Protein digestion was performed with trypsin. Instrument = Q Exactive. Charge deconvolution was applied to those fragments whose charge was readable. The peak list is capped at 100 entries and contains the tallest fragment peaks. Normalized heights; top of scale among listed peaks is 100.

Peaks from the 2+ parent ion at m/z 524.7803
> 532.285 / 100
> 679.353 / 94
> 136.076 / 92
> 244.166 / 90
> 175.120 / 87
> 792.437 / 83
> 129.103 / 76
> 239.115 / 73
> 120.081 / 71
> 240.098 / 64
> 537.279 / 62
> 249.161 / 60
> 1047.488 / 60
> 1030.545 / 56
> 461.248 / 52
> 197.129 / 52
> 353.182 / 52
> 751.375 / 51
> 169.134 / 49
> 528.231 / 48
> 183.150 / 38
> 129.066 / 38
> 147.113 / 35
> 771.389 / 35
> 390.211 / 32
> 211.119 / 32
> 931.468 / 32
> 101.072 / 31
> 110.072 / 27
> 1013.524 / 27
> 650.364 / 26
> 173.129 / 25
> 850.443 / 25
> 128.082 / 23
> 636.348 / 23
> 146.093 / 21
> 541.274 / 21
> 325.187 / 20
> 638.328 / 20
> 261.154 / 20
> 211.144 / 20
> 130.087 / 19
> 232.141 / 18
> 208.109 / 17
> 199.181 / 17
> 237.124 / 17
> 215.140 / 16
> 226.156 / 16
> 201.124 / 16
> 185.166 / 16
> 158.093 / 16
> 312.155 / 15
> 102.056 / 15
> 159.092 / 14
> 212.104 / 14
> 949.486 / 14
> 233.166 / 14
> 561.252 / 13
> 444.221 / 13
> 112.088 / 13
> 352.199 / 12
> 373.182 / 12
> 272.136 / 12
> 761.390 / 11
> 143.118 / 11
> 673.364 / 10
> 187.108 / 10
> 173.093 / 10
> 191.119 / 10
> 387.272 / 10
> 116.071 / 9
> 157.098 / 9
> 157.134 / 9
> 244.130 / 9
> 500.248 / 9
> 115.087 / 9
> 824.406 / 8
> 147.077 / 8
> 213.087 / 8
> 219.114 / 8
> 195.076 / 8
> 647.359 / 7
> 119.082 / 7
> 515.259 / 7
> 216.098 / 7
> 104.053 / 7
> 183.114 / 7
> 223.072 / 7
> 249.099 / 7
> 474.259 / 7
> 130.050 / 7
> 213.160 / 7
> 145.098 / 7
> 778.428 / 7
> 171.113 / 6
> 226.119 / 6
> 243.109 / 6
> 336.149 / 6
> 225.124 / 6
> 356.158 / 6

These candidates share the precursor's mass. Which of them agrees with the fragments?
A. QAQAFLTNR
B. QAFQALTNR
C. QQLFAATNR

QQLFAATNR, option C. Matches among the b and y ions: 3 for A, 2 for B and 6 for C.

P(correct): 0.99
Explained peaks: {"532.29": "y5", "679.35": "y6", "175.12": "y1", "792.44": "y7", "239.12": "b2-H2O", "120.08": "F immonium", "240.10": "b2-NH3", "461.25": "y4", "353.18": "b3-NH3", "390.21": "y3", "101.07": "a1", "158.09": "y1-NH3", "444.22": "y4-NH3", "112.09": "R-NH3 immonium", "352.20": "b3-H2O", "373.18": "y3-NH3", "272.14": "y2-NH3", "244.13": "int(AAT)", "500.25": "b4-NH3", "515.26": "y5-NH3", "226.12": "int(AAT-H2O)"}